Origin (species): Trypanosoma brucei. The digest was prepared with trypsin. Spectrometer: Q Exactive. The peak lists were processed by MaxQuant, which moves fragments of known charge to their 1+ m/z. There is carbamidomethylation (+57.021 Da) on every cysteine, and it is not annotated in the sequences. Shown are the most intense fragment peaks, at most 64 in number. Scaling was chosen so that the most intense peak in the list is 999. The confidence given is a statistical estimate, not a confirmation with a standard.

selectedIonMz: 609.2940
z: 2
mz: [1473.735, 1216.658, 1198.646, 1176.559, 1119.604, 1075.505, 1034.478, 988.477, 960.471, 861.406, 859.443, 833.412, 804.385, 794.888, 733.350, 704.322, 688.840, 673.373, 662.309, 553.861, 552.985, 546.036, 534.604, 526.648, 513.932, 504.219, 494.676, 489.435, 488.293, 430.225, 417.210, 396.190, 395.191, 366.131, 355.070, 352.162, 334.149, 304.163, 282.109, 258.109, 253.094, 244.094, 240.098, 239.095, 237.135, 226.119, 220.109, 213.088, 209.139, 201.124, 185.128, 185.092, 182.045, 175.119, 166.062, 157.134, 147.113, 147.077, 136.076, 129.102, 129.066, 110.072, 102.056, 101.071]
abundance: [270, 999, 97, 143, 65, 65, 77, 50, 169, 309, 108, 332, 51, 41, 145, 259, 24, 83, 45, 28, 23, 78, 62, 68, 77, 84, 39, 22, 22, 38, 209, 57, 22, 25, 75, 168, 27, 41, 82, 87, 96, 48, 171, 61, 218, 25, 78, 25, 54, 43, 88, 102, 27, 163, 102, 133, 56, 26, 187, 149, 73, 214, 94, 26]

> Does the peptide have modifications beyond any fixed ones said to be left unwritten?
None.

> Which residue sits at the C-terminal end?
R (arginine).

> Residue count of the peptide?
The peptide is 11 residues long.

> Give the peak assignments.
101.071 imm. Q; 102.056 a1; 175.119 y1; 240.098 b2-H2O; 258.109 b2; 304.163 y2; 396.190 b4-H2O; 662.309 y5; 733.350 y6; 804.385 y7; 861.406 y8; 960.471 y9

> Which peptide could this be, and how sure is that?
EQVGAAQETER, secure

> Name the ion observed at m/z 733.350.
Assignment for m/z 733.350: y6, i.e. the last 6 residues (AQETER), charge 1+.

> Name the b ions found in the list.
b2.

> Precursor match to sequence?
+4.1 ppm, based on a calculated m/z of 609.2915.